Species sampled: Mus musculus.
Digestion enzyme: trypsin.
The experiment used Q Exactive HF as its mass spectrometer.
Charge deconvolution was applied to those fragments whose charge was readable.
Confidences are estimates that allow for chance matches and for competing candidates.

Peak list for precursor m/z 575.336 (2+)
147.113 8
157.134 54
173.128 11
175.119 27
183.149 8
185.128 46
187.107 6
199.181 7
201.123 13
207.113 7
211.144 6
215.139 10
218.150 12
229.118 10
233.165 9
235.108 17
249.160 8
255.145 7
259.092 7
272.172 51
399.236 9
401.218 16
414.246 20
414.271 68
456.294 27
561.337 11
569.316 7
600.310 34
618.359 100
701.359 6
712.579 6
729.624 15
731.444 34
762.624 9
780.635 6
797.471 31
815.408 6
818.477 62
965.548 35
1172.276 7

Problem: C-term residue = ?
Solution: K, that is, lysine.

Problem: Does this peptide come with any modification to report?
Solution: No modification to report.

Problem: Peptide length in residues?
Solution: Length: 11 residues.

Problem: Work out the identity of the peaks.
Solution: 147.113 [y1] | 218.150 [y2] | 414.271 [y4] | 561.337 [y5] | 618.359 [y6] | 731.444 [y7] | 818.477 [y8] | 965.548 [y9] | 185.128 [b2] | 201.123 [y2-NH3] | 401.218 [b4-H2O] | 157.134 [a2] | 207.113 [internal FS-CO] | 235.108 [internal FS]

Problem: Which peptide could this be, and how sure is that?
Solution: ALFSIGFPVAK
Match confidence: 99%

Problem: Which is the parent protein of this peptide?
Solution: Acyl-CoA dehydrogenase family member 11 (Acad11, Q80XL6), residues 91 to 101; it is shared, with other genes numbering 1.

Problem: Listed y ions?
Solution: y1, y2, y4, y5, y6, y7, y8 and y9.

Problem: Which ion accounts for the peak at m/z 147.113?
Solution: m/z 147.113 = y1; the last residue (K), charge 1+.

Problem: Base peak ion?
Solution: That's y6 at m/z 618.359, in other words the last 6 residues (GFPVAK), charge 1+.